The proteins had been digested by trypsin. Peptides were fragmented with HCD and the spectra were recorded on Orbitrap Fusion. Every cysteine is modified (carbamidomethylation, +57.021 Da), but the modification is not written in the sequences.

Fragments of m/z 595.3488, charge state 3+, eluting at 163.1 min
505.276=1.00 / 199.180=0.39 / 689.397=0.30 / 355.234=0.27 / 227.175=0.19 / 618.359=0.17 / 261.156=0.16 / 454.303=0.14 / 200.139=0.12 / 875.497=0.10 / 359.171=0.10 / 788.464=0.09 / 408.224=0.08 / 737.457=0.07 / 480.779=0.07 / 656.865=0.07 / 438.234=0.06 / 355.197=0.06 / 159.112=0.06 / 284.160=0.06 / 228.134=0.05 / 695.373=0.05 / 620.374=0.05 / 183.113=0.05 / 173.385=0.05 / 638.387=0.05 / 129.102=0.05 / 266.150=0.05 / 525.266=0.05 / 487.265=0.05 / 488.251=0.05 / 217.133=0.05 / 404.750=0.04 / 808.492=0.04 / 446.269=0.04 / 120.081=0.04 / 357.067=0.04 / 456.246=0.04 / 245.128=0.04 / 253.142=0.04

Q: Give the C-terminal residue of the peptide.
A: Lysine, written K.

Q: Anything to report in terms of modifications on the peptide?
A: No modification to report.

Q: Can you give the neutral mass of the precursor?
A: Result 1783.025 Da; calc: (m/z − 1.00728) × 3.

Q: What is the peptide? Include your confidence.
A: LIQVPSVATSVAIPFNK
Match probability: 0.99

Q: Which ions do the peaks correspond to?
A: 120.081 F immonium, 129.102 y1-H2O, 199.180 a2, 200.139 internal QV-CO, 217.133 internal PF-CO, 227.175 b2, 228.134 internal QV, 245.128 internal PF, 253.142 y4²⁺, 261.156 y2, 266.150 internal VPS-H2O, 284.160 internal VPS, 355.197 internal PSVA, 355.234 b3, 359.171 internal PFN, 408.224 y3, 454.303 b4, 456.246 internal PSVAT, 487.265 y4-H2O, 488.251 y4-NH3, 505.276 y4, 618.359 y5, 620.374 b6-H2O, 638.387 b6, 656.865 y13-H2O²⁺, 689.397 y6, 737.457 b7, 788.464 y7, 808.492 b8, 875.497 y8

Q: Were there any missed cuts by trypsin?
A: It has none.